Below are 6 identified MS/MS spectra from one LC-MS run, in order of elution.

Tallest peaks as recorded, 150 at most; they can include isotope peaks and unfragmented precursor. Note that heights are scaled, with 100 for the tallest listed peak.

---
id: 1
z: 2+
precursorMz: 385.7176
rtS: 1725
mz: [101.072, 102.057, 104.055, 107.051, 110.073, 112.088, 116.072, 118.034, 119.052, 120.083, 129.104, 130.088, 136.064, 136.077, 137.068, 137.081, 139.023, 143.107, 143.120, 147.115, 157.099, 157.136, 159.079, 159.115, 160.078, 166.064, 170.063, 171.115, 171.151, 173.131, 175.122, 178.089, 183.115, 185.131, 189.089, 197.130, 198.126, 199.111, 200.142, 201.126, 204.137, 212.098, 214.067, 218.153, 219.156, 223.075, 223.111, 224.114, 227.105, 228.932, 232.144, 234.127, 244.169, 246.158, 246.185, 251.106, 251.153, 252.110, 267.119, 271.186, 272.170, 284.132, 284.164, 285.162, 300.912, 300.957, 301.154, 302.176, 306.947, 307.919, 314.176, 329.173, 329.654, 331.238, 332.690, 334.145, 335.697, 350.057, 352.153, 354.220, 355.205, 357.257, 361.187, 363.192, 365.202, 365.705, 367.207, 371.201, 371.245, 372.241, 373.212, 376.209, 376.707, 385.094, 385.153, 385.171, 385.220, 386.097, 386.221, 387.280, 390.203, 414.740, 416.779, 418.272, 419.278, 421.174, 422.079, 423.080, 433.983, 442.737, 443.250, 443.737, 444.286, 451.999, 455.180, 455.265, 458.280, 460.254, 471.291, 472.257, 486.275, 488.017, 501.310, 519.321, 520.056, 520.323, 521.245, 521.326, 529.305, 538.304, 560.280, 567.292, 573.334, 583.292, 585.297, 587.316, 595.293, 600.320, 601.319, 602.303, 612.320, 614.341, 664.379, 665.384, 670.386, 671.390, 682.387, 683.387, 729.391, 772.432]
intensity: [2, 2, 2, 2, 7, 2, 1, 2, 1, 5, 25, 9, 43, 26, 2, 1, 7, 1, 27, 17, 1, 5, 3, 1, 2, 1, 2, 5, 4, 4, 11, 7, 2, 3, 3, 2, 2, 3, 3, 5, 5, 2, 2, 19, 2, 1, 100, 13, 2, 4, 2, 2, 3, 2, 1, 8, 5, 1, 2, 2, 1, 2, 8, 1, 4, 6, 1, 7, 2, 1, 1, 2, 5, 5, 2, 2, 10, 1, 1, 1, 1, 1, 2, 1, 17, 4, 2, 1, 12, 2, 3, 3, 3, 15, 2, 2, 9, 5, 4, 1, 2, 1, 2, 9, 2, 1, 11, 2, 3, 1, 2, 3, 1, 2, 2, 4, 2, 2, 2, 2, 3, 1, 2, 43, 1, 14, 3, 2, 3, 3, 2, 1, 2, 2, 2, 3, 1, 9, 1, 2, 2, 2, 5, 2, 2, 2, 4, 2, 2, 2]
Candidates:
  SYTSIAK via the M+1 peak: 0.99
Peak assignments: 129.104 y_1-H2O, 130.088 y_1-NH3, 136.077 imm(Y), 137.081 imm(Y) M+1, 147.115 y_1, 157.136 internal IA-CO, 185.131 internal IA, 189.089 internal TS, 200.142 y_2-H2O, 201.126 y_2-NH3, 218.153 y_2, 219.156 y_2 M+1, 223.111 a_2, 224.114 a_2 M+1, 251.106 b_2, 252.110 b_2 M+1, 284.164 internal TSI-H2O, 302.176 internal TSI, 331.238 y_3, 332.690 y_6-H2O++, 334.145 b_3-H2O, 352.153 b_3, 373.212 internal TSIA, 376.209 precursor-H2O++, 376.707 precursor-H2O++ M+1, 418.272 y_4, 419.278 y_4 M+1, 421.174 b_4-H2O, 501.310 y_5-H2O, 519.321 y_5, 520.323 y_5 M+1, 521.326 y_5 M+2, 664.379 y_6-H2O, 665.384 y_6-H2O M+1, 682.387 y_6, 683.387 y_6 M+1

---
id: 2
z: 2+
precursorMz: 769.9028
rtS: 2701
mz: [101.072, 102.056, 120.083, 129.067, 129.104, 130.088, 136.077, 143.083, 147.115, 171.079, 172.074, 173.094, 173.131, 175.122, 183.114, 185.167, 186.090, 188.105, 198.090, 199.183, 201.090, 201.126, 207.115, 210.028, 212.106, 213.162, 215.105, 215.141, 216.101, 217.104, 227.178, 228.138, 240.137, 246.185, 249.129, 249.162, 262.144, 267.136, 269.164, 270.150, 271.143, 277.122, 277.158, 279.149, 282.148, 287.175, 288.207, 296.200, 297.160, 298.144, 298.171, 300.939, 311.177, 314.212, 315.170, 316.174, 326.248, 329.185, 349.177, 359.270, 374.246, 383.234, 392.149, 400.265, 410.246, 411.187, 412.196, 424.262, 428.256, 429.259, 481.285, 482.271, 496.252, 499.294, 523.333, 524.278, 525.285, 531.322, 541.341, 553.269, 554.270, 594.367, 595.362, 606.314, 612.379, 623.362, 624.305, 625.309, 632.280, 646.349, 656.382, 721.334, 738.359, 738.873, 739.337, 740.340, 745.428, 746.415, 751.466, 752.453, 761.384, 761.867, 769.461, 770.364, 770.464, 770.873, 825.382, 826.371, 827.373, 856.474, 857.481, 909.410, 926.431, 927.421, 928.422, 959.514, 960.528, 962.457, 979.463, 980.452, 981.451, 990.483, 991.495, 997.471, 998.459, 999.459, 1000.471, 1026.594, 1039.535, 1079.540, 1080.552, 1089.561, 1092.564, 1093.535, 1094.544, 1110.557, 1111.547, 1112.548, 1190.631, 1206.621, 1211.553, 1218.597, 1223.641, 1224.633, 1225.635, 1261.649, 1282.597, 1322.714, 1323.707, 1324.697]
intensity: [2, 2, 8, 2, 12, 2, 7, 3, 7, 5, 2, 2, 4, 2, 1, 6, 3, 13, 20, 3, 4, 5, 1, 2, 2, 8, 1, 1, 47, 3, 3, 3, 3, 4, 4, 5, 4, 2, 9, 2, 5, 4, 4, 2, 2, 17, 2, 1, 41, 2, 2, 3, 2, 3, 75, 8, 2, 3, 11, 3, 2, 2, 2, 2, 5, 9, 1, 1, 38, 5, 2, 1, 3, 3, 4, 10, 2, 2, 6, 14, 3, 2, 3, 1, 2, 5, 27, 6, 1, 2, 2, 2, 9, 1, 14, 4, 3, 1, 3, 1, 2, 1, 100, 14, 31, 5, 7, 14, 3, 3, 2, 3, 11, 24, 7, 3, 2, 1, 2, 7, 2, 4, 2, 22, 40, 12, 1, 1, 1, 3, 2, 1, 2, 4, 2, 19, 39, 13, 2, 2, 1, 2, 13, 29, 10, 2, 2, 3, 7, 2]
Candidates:
  NTVIIATSN[Deamidated]AGFSDK: 0.98
Peak assignments: 101.072 internal AG-CO, 120.083 imm(F), 129.067 internal AG, 129.104 y_1-H2O, 130.088 y_1-NH3, 147.115 y_1, 173.094 internal AT, 173.131 internal TV-CO, 183.114 internal TV-H2O, 185.167 internal VI-CO, 188.105 a_2, 198.090 b_2-H2O, 199.183 internal II-CO, 201.126 internal TV, 213.162 internal VI, 216.101 b_2, 217.104 b_2 M+1, 227.178 internal II, 262.144 y_2, 287.175 a_3, 296.200 internal TVI-H2O, 297.160 b_3-H2O, 298.144 b_3-NH3, 314.212 internal TVI, 315.170 b_3, 316.174 b_3 M+1, 326.248 internal VII, 349.177 y_3, 410.246 b_4-H2O, 428.256 b_4, 429.259 b_4 M+1, 496.252 y_4, 523.333 b_5-H2O, 541.341 b_5, 553.269 y_5, 554.270 y_5 M+1, 594.367 b_6-H2O, 612.379 b_6, 624.305 y_6, 625.309 y_6 M+1, 739.337 y_7, 740.340 y_7 M+1, 761.384 precursor-NH3++, 826.371 y_8, 827.373 y_8 M+1, 909.410 y_9-H2O, 927.421 y_9, 928.422 y_9 M+1, 980.452 y_10-H2O, 981.451 y_10-H2O M+1, 998.459 y_10, 999.459 y_10 M+1, 1093.535 y_11-H2O, 1094.544 y_11-H2O M+1, 1111.547 y_11, 1112.548 y_11 M+1, 1190.631 b_12, 1206.621 y_12-H2O, 1224.633 y_12, 1225.635 y_12 M+1, 1323.707 y_13

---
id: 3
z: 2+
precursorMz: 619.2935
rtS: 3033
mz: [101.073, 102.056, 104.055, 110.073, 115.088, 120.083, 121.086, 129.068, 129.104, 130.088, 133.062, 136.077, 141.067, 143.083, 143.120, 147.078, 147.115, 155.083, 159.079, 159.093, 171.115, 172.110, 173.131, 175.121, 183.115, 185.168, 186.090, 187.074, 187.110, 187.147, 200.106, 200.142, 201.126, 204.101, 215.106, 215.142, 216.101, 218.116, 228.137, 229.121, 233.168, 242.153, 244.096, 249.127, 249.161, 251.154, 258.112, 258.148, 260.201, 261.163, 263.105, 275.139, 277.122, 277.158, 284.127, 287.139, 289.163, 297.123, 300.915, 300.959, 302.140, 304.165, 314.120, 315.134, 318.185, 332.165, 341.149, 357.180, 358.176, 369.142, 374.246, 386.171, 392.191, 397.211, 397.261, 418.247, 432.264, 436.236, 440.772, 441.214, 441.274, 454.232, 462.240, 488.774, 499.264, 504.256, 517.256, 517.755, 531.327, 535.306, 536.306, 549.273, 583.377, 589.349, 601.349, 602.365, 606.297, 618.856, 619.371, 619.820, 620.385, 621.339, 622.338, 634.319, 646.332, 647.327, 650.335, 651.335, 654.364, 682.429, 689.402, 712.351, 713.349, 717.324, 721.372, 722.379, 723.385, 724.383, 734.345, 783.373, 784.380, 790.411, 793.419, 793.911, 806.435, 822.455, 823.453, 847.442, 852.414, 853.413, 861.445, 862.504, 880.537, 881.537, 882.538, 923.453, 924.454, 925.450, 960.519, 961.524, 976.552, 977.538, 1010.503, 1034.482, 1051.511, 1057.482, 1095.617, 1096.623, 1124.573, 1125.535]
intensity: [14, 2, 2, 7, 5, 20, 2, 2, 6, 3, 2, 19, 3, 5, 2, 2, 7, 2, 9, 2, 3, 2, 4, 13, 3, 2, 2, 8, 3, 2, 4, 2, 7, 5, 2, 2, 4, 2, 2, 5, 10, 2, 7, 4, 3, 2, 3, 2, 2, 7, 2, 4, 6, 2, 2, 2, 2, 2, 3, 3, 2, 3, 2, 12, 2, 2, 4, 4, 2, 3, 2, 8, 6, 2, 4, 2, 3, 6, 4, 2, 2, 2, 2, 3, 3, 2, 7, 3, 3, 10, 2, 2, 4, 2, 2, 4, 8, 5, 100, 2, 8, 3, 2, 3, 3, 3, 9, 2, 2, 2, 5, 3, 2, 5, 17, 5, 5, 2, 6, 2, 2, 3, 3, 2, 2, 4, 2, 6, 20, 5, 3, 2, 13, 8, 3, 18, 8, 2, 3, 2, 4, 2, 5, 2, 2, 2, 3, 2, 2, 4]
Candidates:
  N[Deamidated]AQAMADVFNR: 0.98
Peak assignments: 101.073 imm(Q), 104.055 imm(M), 120.083 imm(F), 121.086 imm(F) M+1, 159.079 a_2, 175.121 y_1, 187.074 b_2, 287.139 a_3, 289.163 y_2, 297.123 b_3-H2O, 315.134 b_3, 358.176 a_4, 369.142 b_4-NH3, 386.171 b_4, 436.236 y_3, 517.256 y_9-H2O++, 517.755 y_9-H2O++ M+1, 535.306 y_4, 536.306 y_4 M+1, 650.335 y_5, 651.335 y_5 M+1, 721.372 y_6, 722.379 y_6 M+1, 852.414 y_7, 853.413 y_7 M+1, 923.453 y_8, 924.454 y_8 M+1, 925.450 y_8 M+2, 1034.482 y_9-NH3, 1051.511 y_9

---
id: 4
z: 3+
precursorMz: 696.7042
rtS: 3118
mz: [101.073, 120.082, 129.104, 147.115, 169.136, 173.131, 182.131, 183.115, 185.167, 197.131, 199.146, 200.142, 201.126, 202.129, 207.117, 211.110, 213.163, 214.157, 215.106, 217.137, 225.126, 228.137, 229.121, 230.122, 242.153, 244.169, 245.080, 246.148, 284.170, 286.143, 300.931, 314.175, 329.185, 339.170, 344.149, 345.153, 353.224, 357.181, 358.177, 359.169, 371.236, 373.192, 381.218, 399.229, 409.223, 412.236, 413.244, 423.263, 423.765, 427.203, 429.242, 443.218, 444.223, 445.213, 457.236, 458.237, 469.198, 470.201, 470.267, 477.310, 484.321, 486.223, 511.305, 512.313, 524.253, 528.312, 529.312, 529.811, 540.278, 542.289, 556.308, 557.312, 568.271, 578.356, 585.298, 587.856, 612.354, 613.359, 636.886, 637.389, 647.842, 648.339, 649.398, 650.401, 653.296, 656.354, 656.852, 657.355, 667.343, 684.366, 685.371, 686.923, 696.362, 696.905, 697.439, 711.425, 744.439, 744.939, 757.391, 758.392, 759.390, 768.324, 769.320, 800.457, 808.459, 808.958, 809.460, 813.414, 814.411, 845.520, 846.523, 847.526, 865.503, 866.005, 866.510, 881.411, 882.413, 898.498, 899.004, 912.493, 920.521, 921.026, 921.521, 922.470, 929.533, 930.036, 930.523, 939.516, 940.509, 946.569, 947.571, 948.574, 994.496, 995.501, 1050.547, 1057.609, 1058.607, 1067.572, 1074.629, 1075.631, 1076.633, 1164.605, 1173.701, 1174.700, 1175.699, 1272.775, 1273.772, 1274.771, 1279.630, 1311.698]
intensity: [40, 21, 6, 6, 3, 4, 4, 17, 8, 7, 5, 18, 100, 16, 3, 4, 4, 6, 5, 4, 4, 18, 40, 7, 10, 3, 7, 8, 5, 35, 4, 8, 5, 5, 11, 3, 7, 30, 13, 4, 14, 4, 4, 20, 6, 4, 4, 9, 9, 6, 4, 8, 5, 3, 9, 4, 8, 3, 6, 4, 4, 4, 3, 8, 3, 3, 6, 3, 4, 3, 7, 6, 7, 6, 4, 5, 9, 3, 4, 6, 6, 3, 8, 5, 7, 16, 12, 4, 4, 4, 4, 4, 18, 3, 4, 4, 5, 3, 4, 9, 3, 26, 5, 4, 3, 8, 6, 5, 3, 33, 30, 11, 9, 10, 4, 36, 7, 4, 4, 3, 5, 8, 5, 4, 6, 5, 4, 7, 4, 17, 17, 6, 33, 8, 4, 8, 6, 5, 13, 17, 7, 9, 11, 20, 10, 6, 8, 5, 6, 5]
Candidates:
  QVFSISNPFQNNVTVQHK via the M+1 peak: 0.98
Peak assignments: 101.073 a_1, 120.082 imm(F), 129.104 y_1-H2O, 147.115 y_1, 200.142 a_2, 211.110 b_2-NH3, 228.137 b_2, 358.177 b_3-NH3, 412.236 y_3, 445.213 b_4-NH3, 511.305 y_4, 512.313 y_4 M+1, 612.354 y_5, 613.359 y_5 M+1, 647.842 y_11-NH3++, 648.339 y_11-NH3++ M+1, 656.354 y_11++, 656.852 y_11++ M+1, 657.355 y_11++ M+2, 711.425 y_6, 758.392 b_7-H2O, 759.390 b_7-H2O M+1, 939.516 y_8, 1050.547 y_9-NH3, 1067.572 y_9, 1311.698 y_11

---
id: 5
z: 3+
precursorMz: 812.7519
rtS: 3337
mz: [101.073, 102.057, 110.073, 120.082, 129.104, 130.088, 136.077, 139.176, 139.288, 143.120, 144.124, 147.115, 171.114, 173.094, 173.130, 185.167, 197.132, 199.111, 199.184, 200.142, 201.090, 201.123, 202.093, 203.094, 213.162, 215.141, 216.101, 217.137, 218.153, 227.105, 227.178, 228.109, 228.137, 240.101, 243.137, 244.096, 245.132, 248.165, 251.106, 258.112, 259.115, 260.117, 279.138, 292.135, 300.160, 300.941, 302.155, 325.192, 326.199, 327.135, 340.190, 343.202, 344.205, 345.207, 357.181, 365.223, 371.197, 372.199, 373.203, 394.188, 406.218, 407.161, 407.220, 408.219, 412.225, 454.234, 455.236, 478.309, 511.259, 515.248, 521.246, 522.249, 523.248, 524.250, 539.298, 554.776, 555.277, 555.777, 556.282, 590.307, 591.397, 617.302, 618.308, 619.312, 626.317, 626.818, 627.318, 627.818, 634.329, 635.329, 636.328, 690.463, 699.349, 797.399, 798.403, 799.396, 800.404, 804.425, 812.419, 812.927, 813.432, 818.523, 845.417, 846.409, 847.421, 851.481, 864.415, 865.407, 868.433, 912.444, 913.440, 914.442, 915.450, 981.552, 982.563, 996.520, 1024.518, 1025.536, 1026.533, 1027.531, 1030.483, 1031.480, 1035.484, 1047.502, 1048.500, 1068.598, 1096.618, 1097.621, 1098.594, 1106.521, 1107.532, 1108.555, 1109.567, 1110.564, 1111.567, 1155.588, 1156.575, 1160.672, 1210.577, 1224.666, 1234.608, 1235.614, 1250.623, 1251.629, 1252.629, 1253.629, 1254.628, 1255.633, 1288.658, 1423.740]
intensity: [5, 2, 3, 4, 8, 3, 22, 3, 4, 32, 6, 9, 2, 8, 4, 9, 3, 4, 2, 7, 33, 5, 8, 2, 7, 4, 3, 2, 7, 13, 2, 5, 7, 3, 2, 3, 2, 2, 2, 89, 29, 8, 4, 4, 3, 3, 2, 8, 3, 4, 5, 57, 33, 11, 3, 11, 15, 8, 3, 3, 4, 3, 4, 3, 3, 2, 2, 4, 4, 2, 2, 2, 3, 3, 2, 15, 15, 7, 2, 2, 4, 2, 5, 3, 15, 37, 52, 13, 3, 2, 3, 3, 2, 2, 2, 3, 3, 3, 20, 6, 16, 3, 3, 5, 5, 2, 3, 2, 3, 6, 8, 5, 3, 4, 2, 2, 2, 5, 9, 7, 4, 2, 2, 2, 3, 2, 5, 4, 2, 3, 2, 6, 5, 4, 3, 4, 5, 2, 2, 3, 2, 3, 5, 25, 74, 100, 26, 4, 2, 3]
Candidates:
  QQHPVGGIDDYQDYQVLIFAK via the M+2 peak: 0.90
Peak assignments: 101.073 a_1, 110.073 imm(H), 120.082 imm(F), 129.104 y_1-H2O, 130.088 y_1-NH3, 136.077 imm(Y), 147.115 y_1, 200.142 y_2-H2O, 201.123 y_2-NH3, 218.153 y_2, 240.101 b_2-NH3, 365.223 y_3, 394.188 b_3, 478.309 y_4, 515.248 b_10-H2O++, 524.250 b_10++, 590.307 b_5, 591.397 y_5, 690.463 y_6, 818.523 y_7, 1030.483 b_10-NH3, 1031.480 b_10-NH3 M+1, 1047.502 b_10, 1048.500 b_10 M+1, 1096.618 y_9, 1097.621 y_9 M+1, 1210.577 b_11, 1224.666 y_10

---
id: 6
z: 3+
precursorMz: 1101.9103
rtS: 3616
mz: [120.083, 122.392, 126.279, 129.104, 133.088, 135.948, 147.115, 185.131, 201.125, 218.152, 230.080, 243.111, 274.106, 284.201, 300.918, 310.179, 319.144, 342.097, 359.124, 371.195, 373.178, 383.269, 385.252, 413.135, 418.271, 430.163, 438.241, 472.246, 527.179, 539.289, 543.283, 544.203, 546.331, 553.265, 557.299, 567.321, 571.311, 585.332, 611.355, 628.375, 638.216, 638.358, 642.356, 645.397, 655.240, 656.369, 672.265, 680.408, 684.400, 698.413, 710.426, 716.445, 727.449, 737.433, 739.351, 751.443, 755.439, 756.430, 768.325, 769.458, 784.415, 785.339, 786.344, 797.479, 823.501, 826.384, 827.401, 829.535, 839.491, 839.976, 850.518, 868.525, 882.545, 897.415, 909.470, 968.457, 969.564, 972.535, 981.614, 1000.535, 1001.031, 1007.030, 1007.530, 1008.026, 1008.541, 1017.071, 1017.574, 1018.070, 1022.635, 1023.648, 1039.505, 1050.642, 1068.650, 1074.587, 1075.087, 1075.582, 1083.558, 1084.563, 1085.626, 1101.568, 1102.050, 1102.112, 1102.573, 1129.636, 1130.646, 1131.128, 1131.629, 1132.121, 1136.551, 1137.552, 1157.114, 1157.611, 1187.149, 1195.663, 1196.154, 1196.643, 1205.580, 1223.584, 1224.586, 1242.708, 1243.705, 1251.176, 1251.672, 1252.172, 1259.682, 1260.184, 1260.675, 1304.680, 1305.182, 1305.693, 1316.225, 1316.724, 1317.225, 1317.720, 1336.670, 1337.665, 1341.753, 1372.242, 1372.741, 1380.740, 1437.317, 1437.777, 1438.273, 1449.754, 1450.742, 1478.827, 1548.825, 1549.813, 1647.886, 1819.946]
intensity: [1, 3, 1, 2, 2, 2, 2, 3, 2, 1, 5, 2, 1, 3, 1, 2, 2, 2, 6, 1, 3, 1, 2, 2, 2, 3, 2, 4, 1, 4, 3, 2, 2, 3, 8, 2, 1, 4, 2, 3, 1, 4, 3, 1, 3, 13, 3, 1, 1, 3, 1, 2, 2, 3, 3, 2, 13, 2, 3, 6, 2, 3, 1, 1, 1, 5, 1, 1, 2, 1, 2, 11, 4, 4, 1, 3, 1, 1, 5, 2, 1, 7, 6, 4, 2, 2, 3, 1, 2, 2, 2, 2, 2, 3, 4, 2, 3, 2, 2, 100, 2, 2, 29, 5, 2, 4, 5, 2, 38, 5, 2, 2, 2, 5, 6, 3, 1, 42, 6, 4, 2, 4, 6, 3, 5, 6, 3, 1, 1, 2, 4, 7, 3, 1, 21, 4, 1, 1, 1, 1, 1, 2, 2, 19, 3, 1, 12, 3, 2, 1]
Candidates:
  DNEANQLQELDNQLAQHVIGQDIAVQTVAK via the M+1 peak: 0.98
Peak assignments: 129.104 y_1-H2O, 147.115 y_1, 201.125 y_2-NH3, 218.152 y_2, 230.080 b_2, 342.097 b_3-NH3, 359.124 b_3, 413.135 b_4-NH3, 418.271 y_4, 430.163 b_4, 527.179 b_5-NH3, 544.203 b_5, 546.331 y_5, 628.375 y_6-NH3, 645.397 y_6, 655.240 b_6-NH3, 672.265 b_6, 716.445 y_7, 768.325 b_7-NH3, 1017.071 y_19++, 1017.574 y_19++ M+1, 1018.070 y_19++ M+2, 1074.587 y_20++, 1075.087 y_20++ M+1, 1075.582 y_20++ M+2, 1101.568 precursor+++, 1129.636 y_11, 1130.646 y_11 M+1, 1131.128 y_21++, 1131.629 y_21++ M+1, 1132.121 y_21++ M+2, 1195.663 y_22++, 1196.154 y_22++ M+1, 1242.708 y_12, 1243.705 y_12 M+1, 1251.176 y_23-NH3++, 1251.672 y_23-NH3++ M+1, 1252.172 y_23-NH3++ M+2, 1259.682 y_23++, 1260.184 y_23++ M+1, 1316.225 y_24++, 1316.724 y_24++ M+1, 1317.225 y_24++ M+2, 1317.720 y_24++ M+3

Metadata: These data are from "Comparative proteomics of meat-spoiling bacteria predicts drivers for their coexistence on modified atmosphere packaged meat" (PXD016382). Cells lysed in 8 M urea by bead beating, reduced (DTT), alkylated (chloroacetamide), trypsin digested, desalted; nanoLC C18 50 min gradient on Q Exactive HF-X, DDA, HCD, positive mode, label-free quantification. Experimental condition: material: bacterial cells; medium: meat simulation medium; time: exponential growth phase. Proteins were digested with trypsin. The measurements used Q Exactive HF-X as the mass spectrometer and HCD for fragmentation.